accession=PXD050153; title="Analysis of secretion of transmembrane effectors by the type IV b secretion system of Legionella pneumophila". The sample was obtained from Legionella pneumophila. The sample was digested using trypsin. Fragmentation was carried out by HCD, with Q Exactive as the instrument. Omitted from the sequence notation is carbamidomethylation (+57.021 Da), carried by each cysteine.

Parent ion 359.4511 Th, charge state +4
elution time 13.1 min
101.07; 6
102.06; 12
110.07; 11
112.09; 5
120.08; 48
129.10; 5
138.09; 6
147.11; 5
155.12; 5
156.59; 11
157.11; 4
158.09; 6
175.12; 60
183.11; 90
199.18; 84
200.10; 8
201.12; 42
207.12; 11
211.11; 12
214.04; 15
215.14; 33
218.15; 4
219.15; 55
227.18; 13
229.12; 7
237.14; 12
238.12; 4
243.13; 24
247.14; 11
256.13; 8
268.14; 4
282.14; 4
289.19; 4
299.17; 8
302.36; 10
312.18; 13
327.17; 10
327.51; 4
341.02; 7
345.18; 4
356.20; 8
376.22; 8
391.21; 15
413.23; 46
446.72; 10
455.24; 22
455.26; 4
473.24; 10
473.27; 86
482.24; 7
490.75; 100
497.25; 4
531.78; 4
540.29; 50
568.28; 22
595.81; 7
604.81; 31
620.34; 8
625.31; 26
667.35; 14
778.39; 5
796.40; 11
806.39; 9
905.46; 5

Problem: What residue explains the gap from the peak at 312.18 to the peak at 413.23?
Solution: That is a gap of 101.05, so it matches threonine (T) (residue mass 101.05).

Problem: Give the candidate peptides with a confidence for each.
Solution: LIEVAQRPDTHR
Estimated probability: 99%

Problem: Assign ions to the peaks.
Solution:
  101.07 imm(Q)
  102.06 imm(E)
  110.07 imm(H)
  112.09 imm(R-17)
  156.59 y2^2
  157.11 y1-18
  158.09 y1-17
  175.12 y1
  199.18 a2
  200.10 AQ internal
  201.12 EV-28 internal
  207.12 y3^2
  211.11 EV-18 internal
  215.14 IE-28 internal
  227.18 b2
  229.12 EV internal
  243.13 IE internal
  299.17 VAQ internal
  312.18 y2
  327.51 y8^3
  356.20 AQR internal
  391.21 y6^2
  413.23 y3
  446.72 y7-17^2
  455.24 y7^2
  482.24 y8-17^2
  490.75 y8^2
  497.25 QRPD internal
  531.78 y9-17^2
  540.29 y9^2
  595.81 y10-18^2
  604.81 y10^2
  625.31 y5

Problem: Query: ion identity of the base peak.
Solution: m/z 490.75 = y8^2; the last 8 residues (AQRPDTHR), charge 2+.

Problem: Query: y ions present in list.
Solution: y1, y2, y3, y5, y6, y7, y8, y9 and y10.